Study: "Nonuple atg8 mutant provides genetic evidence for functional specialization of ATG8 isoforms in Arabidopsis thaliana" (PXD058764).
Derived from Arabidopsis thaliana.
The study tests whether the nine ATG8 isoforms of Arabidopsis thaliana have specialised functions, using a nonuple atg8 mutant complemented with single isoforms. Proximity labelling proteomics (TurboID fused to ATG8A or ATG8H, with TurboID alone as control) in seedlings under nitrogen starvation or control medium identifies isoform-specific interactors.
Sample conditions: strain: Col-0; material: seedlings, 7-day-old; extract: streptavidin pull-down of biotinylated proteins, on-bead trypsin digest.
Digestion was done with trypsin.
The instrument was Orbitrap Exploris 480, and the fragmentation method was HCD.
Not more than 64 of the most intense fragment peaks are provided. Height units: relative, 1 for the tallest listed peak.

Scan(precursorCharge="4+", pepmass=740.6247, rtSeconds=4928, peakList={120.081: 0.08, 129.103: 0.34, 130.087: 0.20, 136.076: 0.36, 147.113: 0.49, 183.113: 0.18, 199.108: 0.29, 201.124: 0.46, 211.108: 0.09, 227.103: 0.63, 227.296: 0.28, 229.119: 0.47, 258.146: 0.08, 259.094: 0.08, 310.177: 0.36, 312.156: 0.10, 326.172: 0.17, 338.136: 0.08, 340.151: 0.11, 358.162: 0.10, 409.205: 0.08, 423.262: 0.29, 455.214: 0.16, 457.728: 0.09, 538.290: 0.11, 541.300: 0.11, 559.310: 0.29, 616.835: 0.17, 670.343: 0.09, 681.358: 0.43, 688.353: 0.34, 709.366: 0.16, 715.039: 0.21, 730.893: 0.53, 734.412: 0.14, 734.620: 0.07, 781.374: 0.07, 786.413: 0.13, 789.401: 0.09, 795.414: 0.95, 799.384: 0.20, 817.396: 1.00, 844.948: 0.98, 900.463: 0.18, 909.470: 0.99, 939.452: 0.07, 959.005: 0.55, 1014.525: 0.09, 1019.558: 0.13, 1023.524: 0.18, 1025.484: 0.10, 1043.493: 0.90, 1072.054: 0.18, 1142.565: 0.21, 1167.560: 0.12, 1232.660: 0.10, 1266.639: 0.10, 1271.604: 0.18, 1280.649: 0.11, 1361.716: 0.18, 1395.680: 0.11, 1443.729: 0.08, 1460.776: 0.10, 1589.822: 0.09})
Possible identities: {"KETSIEEPEVEVEVENVERPVDLYK": 0.99}
PTMs: none; Calculated monoisotopic mass: 2958.4710 Da; Precursor mass error: -0.4 ppm; Bonds covered: 18 of 24; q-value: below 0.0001; Observed mass: 2958.470 Da; Residues the ladder does not order: K1-E2, T3-I5, N16-V17, E18-R19, P20-V21
Identified fragments: 147.113 = y1, 310.177 = y2, 423.262 = y3, 538.290 = y4, 734.412 = y6, 1019.558 = y8, 1232.660 = y10, 616.835 = y10++, 1361.716 = y11, 681.358 = y11++, 1460.776 = y12, 730.893 = y12++, 1589.822 = y13, 795.414 = y13++, 844.948 = y14++, 909.470 = y15++, 959.005 = y16++, 1023.524 = y17++, 1072.054 = y18++, 715.039 = y18+++, 258.146 = b2, 559.310 = b5, 688.353 = b6, 817.396 = b7, 409.205 = b7++, 457.728 = b8++, 1043.493 = b9, 1142.565 = b10, 1271.604 = b11, 129.103 = y1-H2O, 130.087 = y1-NH3, 786.413 = y13-H2O++, 900.463 = y15-H2O++, 1014.525 = y17-H2O++, 541.300 = b5-H2O, 670.343 = b6-H2O, 799.384 = b7-H2O, 1025.484 = b9-H2O, 789.401 = a7, 183.113 = internal SI-H2O, 199.108 = internal EP-CO, 201.124 = internal SI, 211.108 = internal EV-H2O, 227.103 = internal EP, 229.119 = internal EV, 259.094 = internal EE, 312.156 = internal PVD, 326.172 = internal PEV, 340.151 = internal EVE-H2O, 358.162 = internal EVE, 455.214 = internal EPEV, 136.076 = imm. Y